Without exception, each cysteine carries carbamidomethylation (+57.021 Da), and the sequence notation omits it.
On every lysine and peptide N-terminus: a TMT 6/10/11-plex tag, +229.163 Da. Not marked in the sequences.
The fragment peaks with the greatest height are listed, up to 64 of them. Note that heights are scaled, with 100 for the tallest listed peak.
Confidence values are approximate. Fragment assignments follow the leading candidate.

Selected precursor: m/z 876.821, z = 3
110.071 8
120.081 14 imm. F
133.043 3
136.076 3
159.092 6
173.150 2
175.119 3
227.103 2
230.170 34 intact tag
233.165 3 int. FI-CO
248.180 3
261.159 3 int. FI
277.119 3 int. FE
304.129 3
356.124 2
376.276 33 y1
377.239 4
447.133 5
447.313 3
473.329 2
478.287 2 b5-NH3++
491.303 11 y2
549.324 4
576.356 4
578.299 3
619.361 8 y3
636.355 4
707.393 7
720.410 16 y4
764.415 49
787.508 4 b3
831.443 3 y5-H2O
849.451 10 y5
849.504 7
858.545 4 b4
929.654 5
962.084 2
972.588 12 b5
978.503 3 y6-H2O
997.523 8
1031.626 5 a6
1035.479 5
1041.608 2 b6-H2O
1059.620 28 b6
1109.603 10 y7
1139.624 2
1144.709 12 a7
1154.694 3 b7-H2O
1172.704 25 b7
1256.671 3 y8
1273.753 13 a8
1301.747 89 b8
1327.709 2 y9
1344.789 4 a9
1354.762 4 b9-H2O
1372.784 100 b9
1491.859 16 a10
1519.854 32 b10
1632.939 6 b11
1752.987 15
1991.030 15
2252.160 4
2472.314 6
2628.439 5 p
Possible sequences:
1. EKAANSLEAFIFETQDK [0.99]
Molecular formula: C110[13C]12H193N24[15N]3O36
Monoisotopic mass: 2627.4415 Da
Intensity explained: 73%
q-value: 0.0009
Protein match: Hypoxia up-regulated protein 1 (HYOU1, Q9Y4L1)
Protein positions: 737-753
Protein's organism: Homo sapiens
Precursor neutral mass: 2627.441 Da

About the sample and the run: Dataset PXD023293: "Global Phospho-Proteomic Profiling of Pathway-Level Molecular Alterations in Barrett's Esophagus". Sample species: Homo sapiens. The peptides result from digestion with trypsin. Instrument of acquisition: Q Exactive HF-X. Fragments with a clear isotope pattern were recalculated as singly charged ions.